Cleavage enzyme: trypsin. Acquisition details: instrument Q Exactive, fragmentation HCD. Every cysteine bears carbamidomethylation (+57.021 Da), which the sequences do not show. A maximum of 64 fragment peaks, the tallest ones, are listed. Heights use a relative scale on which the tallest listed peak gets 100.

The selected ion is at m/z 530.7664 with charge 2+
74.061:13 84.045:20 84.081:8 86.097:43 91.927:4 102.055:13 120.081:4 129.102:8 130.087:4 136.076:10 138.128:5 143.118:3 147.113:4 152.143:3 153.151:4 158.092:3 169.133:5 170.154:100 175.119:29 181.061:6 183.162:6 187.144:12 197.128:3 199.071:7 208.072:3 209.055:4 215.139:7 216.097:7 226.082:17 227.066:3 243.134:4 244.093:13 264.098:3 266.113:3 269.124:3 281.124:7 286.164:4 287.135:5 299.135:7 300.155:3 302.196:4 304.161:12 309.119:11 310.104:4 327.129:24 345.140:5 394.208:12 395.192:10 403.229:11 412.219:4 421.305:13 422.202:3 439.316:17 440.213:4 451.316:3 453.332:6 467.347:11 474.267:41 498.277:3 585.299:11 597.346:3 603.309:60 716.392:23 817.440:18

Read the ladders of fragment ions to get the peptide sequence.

The uncharged mass of the precursor at m/z 530.7664 (2+) is 1059.518 Da.

y ions in order from the C-terminus, measured from water plus a proton (19.018):
y1 175.119: +156.101 = R
y2 304.161: +129.042 = E
y3 403.229: +99.068 = V
y4 474.267: +71.038 = A
y5 603.309: +129.042 = E
y6 716.392: +113.083 = L/I
y7 817.440: +101.048 = T
Last y -> MH+ (whole peptide): 243.09 = perhaps D + Q, or E + N, or G + W (order unknown)

With a proton (1.007) as the starting point, the b ladder from the N-terminus reads:
b2 244.093: +243.086 = perhaps D + Q, or E + N, or G + W (order unknown)
b3 345.140: +101.047 = T

That gives <gap 243.086>TLEAVER; these steps do not settle the rest. Mass does not tell L from I, so L stands for either.

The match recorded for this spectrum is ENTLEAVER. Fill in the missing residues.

243.086 Da is EN, whose residues add up to 243.086.
The peptide's calculated mass is 1059.520 Da.

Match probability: 99%
Identified fragments: 603.309 = y5, 86.097 = Imm-L/I, 474.267 = y4, 175.119 = y1, 327.129 = b3-18, 716.392 = y6, 84.045 = Imm-E-18, 817.440 = y7, 226.082 = b2-18, 74.061 = Imm-T, 102.055 = a1, 244.093 = b2, 187.144 = TL-28 internal, 304.161 = y2, 403.229 = y3, 585.299 = y5-18, 216.097 = a2, 215.139 = TL internal, 345.140 = b3, 287.135 = y2-17, 243.134 = LE internal, 440.213 = b4-18, 227.066 = b2-17, 197.128 = TL-18 internal, 158.092 = y1-17, 300.155 = EAV internal